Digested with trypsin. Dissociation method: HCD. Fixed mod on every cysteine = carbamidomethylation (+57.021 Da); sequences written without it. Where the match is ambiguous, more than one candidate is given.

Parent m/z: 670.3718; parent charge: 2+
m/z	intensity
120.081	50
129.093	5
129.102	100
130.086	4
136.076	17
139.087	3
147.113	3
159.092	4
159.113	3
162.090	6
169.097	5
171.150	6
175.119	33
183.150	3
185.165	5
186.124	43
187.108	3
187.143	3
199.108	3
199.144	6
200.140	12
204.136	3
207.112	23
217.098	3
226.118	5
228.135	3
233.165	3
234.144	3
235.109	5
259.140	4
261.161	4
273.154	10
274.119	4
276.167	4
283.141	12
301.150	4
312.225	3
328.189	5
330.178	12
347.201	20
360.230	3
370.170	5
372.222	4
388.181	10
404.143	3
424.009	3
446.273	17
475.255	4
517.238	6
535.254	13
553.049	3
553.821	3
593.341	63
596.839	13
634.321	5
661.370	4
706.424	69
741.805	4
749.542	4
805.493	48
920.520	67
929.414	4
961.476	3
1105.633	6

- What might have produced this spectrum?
  FSGKDVIFVATR
Certainty: 0.99
Not ruled out: none in contention

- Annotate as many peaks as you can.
  y1	175.12
y2	276.17
y3	347.20
y4	446.27
y5	593.34
y6	706.42
y7	805.49
y8	920.52
y10	1105.63
y11++	596.84
b2	235.11
b5	535.25
b6	634.32
y2-NH3	259.14
y3-NH3	330.18
b2-H2O	217.10
b3-H2O	274.12
b5-H2O	517.24
a2	207.11
p-H2O++	661.37
internal-GK	186.12
internal-IF-CO	233.17
internal-IF	261.16
internal-SGK	273.15
internal-GKD	301.15
internal-DVI	328.19
internal-VIF	360.23
internal-SGKD	388.18
internal-DVIF	475.26
immonium F	120.08